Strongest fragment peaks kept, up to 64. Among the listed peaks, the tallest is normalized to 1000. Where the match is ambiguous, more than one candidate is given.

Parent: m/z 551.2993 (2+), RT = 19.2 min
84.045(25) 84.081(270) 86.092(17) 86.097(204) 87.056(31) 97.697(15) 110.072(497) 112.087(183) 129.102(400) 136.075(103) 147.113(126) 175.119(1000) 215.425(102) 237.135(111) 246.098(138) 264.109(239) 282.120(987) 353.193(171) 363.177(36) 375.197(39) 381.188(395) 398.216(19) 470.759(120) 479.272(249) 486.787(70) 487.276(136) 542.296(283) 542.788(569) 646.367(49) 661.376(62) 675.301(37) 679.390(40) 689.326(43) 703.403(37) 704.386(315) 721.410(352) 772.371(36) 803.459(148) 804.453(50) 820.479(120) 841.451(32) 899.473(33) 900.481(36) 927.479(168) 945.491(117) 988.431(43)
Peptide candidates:
#1 GSHVFTAARR: 0.90
Elemental formula: C47H76N18O13 | Theoretical neutral mass: 1100.5839 Da | Backbone bonds with an ion: 4 of 9 | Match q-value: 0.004 | Taxon: Mus musculus | Order not shown by the fragments: G1-S2, F5-R9
Assignments:
y1: 175.119
b3: 282.120
precursor-NH3++: 542.788
immonium H: 110.072
b4: 381.188
y6: 721.410
y6-NH3: 704.386
precursor-H2O++: 542.296
y8++: 479.272
b3-H2O: 264.109
immonium R-NH3: 112.087
a4: 353.193
b9: 927.479
y7-NH3: 803.459
y7: 820.479
y8-NH3++: 470.759
int. HV: 237.135
y6-H2O: 703.403
b4-H2O: 363.177

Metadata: Sample origin: Mus musculus. The proteins were cleaved with trypsin. Instrument and fragmentation method: Q Exactive HF-X, HCD.